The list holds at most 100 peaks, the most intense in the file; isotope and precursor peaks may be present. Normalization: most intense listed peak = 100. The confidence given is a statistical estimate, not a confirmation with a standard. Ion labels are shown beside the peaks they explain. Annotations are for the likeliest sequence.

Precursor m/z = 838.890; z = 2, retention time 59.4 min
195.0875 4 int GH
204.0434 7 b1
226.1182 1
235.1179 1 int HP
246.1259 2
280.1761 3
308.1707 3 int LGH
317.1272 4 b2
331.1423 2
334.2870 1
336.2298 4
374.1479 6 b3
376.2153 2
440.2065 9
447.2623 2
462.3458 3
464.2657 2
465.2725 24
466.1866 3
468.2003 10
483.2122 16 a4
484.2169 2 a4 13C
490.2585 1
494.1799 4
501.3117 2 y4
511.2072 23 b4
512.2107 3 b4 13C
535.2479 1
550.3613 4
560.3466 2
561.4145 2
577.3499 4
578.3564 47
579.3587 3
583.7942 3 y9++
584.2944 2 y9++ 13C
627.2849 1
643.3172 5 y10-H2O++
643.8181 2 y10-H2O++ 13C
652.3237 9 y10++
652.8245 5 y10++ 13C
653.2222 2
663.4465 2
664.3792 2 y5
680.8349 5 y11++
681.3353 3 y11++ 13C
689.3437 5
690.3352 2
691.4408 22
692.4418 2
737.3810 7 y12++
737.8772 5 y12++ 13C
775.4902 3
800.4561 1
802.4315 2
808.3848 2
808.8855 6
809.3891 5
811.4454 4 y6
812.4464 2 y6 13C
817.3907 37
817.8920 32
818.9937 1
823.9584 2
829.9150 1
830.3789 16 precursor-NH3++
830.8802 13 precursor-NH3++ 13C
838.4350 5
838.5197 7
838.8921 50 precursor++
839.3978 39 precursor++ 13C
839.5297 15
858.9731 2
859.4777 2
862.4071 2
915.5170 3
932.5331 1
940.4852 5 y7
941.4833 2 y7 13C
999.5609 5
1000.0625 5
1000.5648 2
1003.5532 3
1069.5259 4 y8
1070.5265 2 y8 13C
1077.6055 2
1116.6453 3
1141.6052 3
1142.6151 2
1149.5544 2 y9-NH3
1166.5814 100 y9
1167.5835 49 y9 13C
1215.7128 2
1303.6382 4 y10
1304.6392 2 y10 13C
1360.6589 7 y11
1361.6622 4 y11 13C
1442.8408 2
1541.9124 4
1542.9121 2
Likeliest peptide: (carb)-C(cam)LGHPEEFYNLVR
Conf.: near certain, 99%
Other possibilities: -
Chemical formula: C74H109N21O22S | Matched intensity: 56% | Bond coverage: 9 of 12 | From protein: Squalene synthase (FDFT1, P37268) | Species: Homo sapiens | Order not shown by the fragments: N10-R13

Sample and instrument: Sample from Homo sapiens. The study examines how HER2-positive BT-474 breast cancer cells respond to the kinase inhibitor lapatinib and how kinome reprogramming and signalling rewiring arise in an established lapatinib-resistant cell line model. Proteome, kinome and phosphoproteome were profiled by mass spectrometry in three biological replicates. Sample details: strain: BT-474; material: cultured breast cancer cells; extract: full proteome, hydrophilic strong anion exchange fractionation; fraction: 16. The digesting enzyme was trypsin. Fragmentation mode: HCD.